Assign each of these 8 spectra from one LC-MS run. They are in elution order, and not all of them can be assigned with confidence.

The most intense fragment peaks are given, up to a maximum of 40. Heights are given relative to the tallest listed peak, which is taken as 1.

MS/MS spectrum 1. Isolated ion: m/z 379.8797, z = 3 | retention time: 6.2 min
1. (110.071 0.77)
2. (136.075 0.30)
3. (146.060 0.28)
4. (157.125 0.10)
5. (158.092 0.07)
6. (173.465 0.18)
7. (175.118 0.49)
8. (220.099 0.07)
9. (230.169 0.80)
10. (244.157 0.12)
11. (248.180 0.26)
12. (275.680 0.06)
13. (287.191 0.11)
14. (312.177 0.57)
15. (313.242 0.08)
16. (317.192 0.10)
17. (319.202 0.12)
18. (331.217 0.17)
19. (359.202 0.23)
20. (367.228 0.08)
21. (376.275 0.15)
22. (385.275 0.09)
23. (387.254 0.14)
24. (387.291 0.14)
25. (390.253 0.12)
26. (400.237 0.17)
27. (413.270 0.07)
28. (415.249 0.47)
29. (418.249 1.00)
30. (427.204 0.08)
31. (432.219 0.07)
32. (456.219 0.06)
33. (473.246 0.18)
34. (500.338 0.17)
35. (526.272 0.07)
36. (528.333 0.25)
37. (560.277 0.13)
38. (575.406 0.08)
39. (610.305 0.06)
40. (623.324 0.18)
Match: (+229.16)-TSPPVDHR
Posterior probability: 90%
Formula: C46[13C]4H81N14[15N]O15
Organism: Chaetomium thermophilum
Precursor neutral mass: 1136.617 Da
Explained peaks: 110.071 immonium H; 158.092 y1-NH3; 175.118 y1; 230.169 tag ion; 312.177 y2; 331.217 b1; 390.253 a2; 400.237 b2-H2O; 418.249 b2; 427.204 y3; 526.272 y4; 623.324 y5

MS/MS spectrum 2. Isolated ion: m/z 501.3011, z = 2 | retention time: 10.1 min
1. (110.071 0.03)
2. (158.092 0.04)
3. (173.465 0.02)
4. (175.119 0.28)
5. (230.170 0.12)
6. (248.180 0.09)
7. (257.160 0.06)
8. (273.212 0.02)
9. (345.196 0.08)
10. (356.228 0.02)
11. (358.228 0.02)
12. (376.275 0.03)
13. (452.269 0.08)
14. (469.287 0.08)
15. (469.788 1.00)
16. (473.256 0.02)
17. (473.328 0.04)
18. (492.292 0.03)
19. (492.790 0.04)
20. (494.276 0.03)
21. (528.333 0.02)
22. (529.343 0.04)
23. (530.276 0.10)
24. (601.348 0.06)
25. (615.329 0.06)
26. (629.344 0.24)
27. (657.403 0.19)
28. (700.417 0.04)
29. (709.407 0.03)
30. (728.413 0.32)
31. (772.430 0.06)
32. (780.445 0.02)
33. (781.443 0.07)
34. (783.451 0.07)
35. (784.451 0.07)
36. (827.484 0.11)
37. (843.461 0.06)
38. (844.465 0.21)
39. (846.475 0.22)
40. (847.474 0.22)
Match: (+229.16)-DQGVVVR
Posterior probability: 95%
Formula: C40[13C]4H77N12[15N]O13
Organism: Chaetomium thermophilum
Precursor neutral mass: 1000.588 Da
Explained peaks: 158.092 y1-NH3; 175.119 y1; 230.170 tag ion; 257.160 y2-NH3; 345.196 b1; 356.228 y3-NH3; 473.256 b2; 492.292 parent-H2O++; 492.790 parent-NH3++; 529.343 y5; 530.276 b3; 601.348 a4; 629.344 b4; 657.403 y6; 700.417 a5; 728.413 b5; 827.484 b6

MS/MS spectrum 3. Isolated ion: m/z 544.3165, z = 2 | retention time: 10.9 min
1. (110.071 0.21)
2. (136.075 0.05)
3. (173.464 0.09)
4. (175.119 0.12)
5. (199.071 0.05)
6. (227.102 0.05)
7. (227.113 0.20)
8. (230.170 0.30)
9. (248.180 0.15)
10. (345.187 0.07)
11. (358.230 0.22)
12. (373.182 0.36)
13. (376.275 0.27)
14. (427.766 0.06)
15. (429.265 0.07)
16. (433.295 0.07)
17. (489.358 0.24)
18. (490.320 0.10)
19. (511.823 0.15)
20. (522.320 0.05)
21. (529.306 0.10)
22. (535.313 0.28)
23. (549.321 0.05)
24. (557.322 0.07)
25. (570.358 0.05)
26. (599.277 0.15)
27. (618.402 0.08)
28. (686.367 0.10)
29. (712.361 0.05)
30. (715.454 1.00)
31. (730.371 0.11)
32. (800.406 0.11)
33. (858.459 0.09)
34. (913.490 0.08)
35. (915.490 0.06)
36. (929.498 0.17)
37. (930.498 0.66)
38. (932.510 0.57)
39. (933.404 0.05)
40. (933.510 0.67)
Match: (+42.01)-SSRPELK(+229.16)
Posterior probability: 55%
Not ruled out: none of these 45%
Precursor neutral mass: 1086.618 Da
Explained peaks: 199.071 b2-H2O; 230.170 tag ion; 345.187 a3; 358.230 y4++; 373.182 b3; 376.275 y1; 427.766 y5-NH3++; 489.358 y2; 535.313 parent-H2O++; 599.277 b5; 618.402 y3; 712.361 b6; 715.454 y4

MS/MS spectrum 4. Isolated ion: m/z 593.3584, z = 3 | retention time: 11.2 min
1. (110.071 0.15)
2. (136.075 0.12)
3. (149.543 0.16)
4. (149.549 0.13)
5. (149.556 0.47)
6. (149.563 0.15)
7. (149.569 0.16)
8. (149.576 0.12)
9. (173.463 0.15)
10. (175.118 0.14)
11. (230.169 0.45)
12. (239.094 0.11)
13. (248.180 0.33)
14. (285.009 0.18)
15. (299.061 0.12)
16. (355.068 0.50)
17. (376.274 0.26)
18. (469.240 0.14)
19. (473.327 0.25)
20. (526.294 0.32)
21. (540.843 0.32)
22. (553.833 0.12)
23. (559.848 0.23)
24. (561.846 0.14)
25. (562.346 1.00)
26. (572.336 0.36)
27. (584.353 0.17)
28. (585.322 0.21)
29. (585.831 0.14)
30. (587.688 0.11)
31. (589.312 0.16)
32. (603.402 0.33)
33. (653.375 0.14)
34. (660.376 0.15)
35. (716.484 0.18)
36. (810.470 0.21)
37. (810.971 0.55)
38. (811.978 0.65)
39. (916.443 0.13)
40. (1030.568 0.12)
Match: (+229.16)-TITDNSSK(+229.16)PK(+229.16)
Posterior probability: 50%
Not ruled out: none of these 50%
Precursor neutral mass: 1777.053 Da
Explained peaks: 230.169 tag ion; 376.274 y1; 473.327 y2; 559.848 y6++; 653.375 b8++; 660.376 b4

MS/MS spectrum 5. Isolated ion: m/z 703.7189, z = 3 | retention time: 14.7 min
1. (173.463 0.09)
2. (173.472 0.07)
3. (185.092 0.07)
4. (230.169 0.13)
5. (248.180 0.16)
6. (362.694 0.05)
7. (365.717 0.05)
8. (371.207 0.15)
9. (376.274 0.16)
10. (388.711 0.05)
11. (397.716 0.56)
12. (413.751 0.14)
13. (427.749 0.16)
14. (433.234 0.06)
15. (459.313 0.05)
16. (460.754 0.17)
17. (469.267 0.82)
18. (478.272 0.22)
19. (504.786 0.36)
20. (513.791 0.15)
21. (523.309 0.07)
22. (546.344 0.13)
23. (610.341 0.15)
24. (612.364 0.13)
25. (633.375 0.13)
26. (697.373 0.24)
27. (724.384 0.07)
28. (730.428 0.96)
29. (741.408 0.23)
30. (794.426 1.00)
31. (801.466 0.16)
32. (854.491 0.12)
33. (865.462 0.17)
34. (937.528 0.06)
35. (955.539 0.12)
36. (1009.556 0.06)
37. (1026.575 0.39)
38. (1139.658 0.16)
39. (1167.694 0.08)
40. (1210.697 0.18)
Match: unassigned
Precursor neutral mass: 2108.135 Da

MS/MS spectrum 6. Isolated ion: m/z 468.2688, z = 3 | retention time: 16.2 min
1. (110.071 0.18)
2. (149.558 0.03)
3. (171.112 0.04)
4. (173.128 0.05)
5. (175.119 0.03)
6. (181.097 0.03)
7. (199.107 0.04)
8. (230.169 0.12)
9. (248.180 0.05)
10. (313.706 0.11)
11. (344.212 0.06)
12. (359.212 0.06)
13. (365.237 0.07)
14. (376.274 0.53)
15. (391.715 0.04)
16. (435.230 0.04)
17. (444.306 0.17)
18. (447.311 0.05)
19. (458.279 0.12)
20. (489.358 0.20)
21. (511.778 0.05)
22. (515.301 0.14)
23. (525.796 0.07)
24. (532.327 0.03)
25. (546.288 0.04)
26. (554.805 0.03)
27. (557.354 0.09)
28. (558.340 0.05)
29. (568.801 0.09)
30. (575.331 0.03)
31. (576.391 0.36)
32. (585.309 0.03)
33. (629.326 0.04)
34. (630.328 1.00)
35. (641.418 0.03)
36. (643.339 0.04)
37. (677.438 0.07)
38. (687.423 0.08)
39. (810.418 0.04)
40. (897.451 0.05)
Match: (+229.16)-NPLTDGEAK(+229.16)
Posterior probability: 50%
Not ruled out: none of these 50%
Precursor neutral mass: 1401.785 Da
Explained peaks: 230.169 tag ion; 344.212 b1; 376.274 y1; 447.311 y2; 558.340 y3-H2O; 810.418 b6-NH3

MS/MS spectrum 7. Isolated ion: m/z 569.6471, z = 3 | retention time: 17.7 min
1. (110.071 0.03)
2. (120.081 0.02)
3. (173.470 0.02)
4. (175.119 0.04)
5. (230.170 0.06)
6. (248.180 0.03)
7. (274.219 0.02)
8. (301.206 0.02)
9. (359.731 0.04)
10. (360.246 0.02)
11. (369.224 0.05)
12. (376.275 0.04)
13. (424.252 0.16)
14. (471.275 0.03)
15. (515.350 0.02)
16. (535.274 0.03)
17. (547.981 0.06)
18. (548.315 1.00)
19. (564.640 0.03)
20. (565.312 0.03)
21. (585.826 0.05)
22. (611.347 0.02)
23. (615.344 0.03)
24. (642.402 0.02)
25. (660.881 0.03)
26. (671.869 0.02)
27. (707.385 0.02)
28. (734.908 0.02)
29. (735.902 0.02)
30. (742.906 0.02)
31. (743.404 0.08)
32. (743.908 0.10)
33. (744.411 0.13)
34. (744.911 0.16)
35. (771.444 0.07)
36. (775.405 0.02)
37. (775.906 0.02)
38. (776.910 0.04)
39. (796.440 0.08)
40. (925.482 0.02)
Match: (+229.16)-ASM(+15.99)PLDEWK(+229.16)R
Posterior probability: 90%
Formula: C70[13C]8H125N17[15N]2O21S
Organism: Chaetomium thermophilum
Precursor neutral mass: 1705.919 Da
Explained peaks: 175.119 y1; 230.170 tag ion; 301.206 b1; 359.731 y3++; 360.246 a2; 424.252 y4++; 471.275 b3-CH4SO; 515.350 y2-NH3; 535.274 b3; 548.315 parent-CH4SO+++; 796.440 b6-CH4SO; 925.482 b7-CH4SO

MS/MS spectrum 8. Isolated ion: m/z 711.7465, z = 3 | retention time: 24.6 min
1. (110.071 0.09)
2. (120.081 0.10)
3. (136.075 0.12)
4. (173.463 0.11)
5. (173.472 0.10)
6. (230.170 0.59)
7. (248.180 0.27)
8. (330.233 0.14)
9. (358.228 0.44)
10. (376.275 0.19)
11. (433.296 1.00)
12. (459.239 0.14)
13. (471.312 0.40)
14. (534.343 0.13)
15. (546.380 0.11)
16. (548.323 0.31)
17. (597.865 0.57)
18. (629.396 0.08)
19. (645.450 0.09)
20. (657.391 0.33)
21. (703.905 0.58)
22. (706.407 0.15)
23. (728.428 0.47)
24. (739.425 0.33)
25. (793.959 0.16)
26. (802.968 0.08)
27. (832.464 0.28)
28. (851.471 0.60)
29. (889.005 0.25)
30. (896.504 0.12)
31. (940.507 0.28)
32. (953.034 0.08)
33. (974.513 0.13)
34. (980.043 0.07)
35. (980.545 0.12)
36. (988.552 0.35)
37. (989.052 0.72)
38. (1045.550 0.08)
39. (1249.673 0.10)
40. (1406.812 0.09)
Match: (+229.16)-QLWAPDAAFK(+229.16)NGK(+229.16)
Posterior probability: 90%
Formula: C91[13C]12H160N21[15N]3O24
Organism: Chaetomium thermophilum
Precursor neutral mass: 2132.218 Da
Explained peaks: 120.081 immonium F; 230.170 tag ion; 330.233 a1; 358.228 b1; 376.275 y1; 433.296 y2; 471.312 b2; 629.396 a3; 657.391 b3; 728.428 b4; 793.959 b10++; 940.507 b6

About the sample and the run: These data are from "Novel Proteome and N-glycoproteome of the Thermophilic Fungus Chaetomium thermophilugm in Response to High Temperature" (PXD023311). Species: Thermochaetoides thermophila. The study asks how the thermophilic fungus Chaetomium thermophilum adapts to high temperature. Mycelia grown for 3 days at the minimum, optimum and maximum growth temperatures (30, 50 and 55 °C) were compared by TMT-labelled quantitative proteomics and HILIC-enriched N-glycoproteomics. The sample: strain: CGMCC 3.17990; material: mycelium; medium: CCM medium; time: 3 days growth; temperature: 30, 50 and 55 °C mixed in one TMT set; fraction: 12. Proteins were digested with trypsin. Note that the data were acquired on Q Exactive Plus with HCD fragmentation.